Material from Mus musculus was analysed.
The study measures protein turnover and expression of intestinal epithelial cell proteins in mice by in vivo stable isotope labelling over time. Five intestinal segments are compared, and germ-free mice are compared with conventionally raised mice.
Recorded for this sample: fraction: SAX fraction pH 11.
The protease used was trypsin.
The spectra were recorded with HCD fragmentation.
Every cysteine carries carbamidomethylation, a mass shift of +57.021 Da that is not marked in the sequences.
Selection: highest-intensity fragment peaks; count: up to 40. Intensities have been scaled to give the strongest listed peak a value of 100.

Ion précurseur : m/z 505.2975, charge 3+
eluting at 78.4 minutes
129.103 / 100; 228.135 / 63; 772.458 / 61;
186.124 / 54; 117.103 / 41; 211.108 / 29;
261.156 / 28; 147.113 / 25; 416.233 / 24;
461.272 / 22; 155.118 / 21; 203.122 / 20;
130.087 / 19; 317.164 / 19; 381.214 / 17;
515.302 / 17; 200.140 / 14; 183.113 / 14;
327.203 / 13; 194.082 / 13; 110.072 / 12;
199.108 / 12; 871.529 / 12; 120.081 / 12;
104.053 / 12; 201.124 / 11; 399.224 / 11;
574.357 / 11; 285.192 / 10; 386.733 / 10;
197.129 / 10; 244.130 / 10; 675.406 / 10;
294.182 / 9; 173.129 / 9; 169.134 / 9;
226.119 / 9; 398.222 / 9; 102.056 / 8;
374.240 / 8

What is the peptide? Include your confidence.
VQVMGKVPTISINK - high

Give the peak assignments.
147.11 → y_1
261.16 → y_2
374.24 → y_3
461.27 → y_4
574.36 → y_5
675.41 → y_6
772.46 → y_7
386.73 → y_7^2
871.53 → y_8
228.14 → b_2
327.20 → b_3
129.10 → y_1-18
130.09 → y_1-17
244.13 → y_2-17
211.11 → b_2-17
200.14 → a_2
169.13 → VP-28 internal
173.13 → IS-28 internal
183.11 → IS-18 internal
186.12 → GK internal
197.13 → VP internal
199.11 → PT internal
201.12 → IS internal
285.19 → GKV internal
317.16 → MGK internal
399.22 → PTIS internal
416.23 → VMGK internal
104.05 → M immonium